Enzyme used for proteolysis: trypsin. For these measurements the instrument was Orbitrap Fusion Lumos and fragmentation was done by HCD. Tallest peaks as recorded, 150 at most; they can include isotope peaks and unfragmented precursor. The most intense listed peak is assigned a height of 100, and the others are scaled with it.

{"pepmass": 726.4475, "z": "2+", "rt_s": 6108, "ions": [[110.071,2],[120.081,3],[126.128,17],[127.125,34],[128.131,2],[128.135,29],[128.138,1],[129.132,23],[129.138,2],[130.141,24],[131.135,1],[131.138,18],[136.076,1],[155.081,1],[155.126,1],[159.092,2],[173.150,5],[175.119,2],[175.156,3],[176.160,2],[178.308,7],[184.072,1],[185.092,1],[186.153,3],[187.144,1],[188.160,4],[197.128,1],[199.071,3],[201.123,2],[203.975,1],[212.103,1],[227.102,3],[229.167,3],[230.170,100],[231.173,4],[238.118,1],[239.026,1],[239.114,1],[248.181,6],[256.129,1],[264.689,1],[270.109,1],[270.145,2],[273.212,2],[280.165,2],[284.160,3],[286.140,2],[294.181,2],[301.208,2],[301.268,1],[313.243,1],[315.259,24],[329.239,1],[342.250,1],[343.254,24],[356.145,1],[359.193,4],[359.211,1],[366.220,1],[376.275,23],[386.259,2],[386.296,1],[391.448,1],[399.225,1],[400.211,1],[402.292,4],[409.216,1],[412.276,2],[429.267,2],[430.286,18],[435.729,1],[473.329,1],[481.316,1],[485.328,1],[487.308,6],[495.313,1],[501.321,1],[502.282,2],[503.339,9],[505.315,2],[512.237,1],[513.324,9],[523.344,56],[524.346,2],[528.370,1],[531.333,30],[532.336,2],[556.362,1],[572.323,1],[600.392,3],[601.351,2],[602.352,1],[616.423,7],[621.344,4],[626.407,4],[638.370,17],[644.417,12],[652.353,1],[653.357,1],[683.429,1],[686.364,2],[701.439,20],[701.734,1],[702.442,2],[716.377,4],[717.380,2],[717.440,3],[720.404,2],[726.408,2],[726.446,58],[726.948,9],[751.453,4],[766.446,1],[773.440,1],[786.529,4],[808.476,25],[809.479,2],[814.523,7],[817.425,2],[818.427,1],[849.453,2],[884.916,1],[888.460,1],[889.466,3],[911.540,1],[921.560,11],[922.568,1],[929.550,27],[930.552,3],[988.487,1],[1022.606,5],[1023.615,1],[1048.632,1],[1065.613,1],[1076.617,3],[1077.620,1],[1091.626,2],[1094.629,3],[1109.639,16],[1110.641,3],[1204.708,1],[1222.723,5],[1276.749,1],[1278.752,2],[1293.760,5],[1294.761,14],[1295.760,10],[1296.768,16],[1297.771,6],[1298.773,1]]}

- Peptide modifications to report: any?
  Yes. Modification(s): a TMT 6/10/11-plex tag on the N-terminus and a TMT 6/10/11-plex tag on K9.

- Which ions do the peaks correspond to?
  immonium F at 120.08, tag reporter at 126.13, tag reporter at 127.13, tag reporter at 128.13, tag reporter at 128.14, tag reporter at 128.14, tag reporter at 129.13, tag reporter at 129.14, tag reporter at 130.14, tag reporter at 131.14, tag reporter at 131.14, intact tag at 230.17, intact tag isotope at 231.17, GID internal at 286.14, a1 at 315.26, b1 at 343.25, STIG internal at 359.19, y1 at 376.28, IGID internal at 399.23, a2 at 402.29, b2-H2O at 412.28, b2 at 430.29, a3 at 503.34, b3-H2O at 513.32, y2 at 523.34, y2 isotope at 524.35, b3 at 531.33, b3 isotope at 532.34, a4 at 616.42, y3-NH3 at 621.34, b4-H2O at 626.41, y3 at 638.37, b4 at 644.42, b5-H2O at 683.43, b5 at 701.44, b5 isotope at 702.44, prec-H2O++ at 717.44, prec++ at 726.45, prec++ isotope at 726.95, y4 at 751.45, a6 at 786.53, y5 at 808.48, y5 isotope at 809.48, b6 at 814.52, b7-H2O at 911.54, y6 at 921.56, y6 isotope at 922.57, b7 at 929.55, b7 isotope at 930.55, y7 at 1022.61, y7 isotope at 1023.62, b8 at 1076.62, b8 isotope at 1077.62, y8-H2O at 1091.63, y8 at 1109.64, y8 isotope at 1110.64

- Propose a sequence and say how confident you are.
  {"(+229.16)-ISTIGIDFK(+229.16)": "99%"}